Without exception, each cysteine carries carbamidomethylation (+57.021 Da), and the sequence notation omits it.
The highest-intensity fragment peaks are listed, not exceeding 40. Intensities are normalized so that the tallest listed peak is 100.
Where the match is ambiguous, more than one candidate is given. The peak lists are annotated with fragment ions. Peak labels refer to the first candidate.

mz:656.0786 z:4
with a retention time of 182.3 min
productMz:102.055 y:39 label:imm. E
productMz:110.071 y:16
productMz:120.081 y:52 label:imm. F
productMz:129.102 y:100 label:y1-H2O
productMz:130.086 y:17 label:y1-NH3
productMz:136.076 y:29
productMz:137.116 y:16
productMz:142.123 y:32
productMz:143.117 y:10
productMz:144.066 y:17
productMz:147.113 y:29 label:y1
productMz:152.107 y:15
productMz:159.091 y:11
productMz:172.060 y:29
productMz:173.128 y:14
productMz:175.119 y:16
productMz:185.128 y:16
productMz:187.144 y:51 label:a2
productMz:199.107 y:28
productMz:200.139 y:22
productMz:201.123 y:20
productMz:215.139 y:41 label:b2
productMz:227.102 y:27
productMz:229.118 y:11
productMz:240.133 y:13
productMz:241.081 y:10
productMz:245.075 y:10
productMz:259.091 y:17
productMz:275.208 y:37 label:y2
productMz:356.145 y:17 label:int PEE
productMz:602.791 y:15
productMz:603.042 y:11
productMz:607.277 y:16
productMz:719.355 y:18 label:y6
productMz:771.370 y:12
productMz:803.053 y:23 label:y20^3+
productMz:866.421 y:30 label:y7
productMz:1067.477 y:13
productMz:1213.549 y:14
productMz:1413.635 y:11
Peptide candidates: {"LTPEEIERMVNDAEKFAEEDKK": "possible, 60%"}

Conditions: Species sampled: Homo sapiens. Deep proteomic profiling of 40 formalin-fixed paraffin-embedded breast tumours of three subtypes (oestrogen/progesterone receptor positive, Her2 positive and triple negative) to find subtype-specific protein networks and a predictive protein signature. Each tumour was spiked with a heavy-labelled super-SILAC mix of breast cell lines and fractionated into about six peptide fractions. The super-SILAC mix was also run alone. Conditions of this sample: material: breast tumour tissue (FFPE) spiked with super-SILAC mix. The protein sample was treated with trypsin for digestion. Ions fragmented via HCD.